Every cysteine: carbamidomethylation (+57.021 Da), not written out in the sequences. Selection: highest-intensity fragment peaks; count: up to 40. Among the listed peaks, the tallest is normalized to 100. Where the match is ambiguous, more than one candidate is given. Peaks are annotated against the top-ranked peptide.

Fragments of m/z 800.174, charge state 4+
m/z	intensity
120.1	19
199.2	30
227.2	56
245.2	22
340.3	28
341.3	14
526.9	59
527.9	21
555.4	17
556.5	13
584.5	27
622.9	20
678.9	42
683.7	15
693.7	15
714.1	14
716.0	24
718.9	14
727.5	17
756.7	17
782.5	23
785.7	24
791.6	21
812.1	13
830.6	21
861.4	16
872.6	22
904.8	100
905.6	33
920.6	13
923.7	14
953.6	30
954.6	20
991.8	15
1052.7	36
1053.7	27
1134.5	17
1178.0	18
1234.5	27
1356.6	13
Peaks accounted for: 727.5 y5, 1052.7 y8 +PEV, 526.9 y8^2+, 1134.5 y18^2+, 756.7 y18^3+, 785.7 y19^3+ +S, 1234.5 y20^2+ +L, 872.6 y21^3+ +F, 1356.6 y22^2+ +P, 904.8 y22^3+, 953.6 y23^3+ +F, 227.2 b2 +LL, 340.3 b3 +L, 199.2 a2, 584.5 b5 or y9^2+, 1178.0 y19^2+ or b20-H2O^2+, 120.1 F immonium, 1053.7 y8 isotope
Hits:
- LLLFPFLSPQRDPEIYTDPEVFKYNR: 90%
Modified residues: none; Elemental formula: C152H225N35O41; Explained intensity: 57%; Bonds covered: 9 of 25

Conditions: The enzyme used for digestion was trypsin. Which instrument? Orbitrap Eclipse. MS2 resolution: low (0.5 m/z tolerance).